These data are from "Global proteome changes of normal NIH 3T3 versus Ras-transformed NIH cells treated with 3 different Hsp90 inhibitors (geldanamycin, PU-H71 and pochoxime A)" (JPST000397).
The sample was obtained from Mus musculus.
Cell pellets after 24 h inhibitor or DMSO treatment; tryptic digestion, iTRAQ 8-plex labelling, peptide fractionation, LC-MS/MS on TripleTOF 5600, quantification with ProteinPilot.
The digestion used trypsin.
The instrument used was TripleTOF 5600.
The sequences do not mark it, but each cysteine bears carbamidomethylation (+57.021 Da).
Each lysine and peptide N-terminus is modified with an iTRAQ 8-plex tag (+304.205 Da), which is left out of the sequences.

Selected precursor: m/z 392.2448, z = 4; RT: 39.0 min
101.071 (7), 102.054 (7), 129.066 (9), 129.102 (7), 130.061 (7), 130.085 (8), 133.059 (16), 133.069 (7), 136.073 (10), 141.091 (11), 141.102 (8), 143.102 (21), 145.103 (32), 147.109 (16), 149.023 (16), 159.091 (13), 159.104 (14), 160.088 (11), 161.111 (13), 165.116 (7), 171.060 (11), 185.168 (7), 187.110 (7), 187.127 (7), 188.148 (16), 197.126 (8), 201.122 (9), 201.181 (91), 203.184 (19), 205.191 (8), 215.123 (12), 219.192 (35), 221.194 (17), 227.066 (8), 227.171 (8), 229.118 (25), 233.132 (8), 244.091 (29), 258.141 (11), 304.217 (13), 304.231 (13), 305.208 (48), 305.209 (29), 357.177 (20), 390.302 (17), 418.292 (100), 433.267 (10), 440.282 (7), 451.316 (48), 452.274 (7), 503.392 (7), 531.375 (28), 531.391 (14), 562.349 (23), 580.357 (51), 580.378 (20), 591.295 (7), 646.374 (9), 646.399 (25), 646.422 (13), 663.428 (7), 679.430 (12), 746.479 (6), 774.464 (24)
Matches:
1) LLDQIVEK (99%)
Mods: only the fixed ones | Chemical formula: C57[13C]14H124N16[15N]2O20 | Intensity explained: 36% | Bond coverage: 7 of 7 | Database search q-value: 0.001 | Taxon: Mus musculus | Measured neutral mass: 1564.950 Da
Assigned peaks: 101.07 Q immonium; 102.05 E immonium; 305.21 tag ion; 357.18 int(LDQ); 390.30 a_1; 418.29 b_1; 451.32 y_1; 452.27 y_5-17^2; 503.39 a_2; 531.38 b_2; 562.35 y_2-18; 580.36 y_2; 646.40 b_3; 679.43 y_3; 774.46 b_4